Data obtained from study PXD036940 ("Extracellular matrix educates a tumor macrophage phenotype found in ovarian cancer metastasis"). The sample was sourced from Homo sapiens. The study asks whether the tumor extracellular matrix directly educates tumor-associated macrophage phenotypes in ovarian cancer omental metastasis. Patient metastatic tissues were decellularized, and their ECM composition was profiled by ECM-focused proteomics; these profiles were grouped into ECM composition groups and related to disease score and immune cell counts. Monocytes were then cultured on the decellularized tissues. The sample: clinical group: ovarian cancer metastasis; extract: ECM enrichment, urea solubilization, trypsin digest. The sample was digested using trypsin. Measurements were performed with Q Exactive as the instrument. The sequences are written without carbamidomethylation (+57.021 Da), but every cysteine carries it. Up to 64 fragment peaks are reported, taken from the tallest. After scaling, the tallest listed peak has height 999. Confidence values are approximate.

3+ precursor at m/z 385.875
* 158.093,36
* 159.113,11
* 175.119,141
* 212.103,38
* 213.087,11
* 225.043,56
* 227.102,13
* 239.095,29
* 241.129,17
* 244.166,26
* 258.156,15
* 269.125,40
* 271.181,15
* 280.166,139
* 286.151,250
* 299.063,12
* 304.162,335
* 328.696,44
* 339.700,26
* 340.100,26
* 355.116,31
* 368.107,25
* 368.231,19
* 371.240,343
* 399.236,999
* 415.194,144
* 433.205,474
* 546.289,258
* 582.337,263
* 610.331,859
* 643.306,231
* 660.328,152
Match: RELPNIEER
How sure: very strong, 99%
Formula: C48H82N16O17; Calculated monoisotopic mass: 1154.6044 Da; Bond coverage: 7 of 8; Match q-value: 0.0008; From protein: Collagen alpha-3(VI) chain (COL6A3, P12111); Protein positions: 1600-1608; Precursor neutral mass: 1154.603 Da; Termini: one end was not made by the enzyme; Order not shown by the fragments: R1-E2
Fragment matches:
mz,ion
158.093,y1-NH3
175.119,y1
212.103,int(PN)
258.156,a2
269.125,b2-NH3
286.151,b2
304.162,y2
371.240,a3
399.236,b3
415.194,y3-H2O
433.205,y3
546.289,y4
582.337,a5
610.331,b5
643.306,y5-NH3
660.328,y5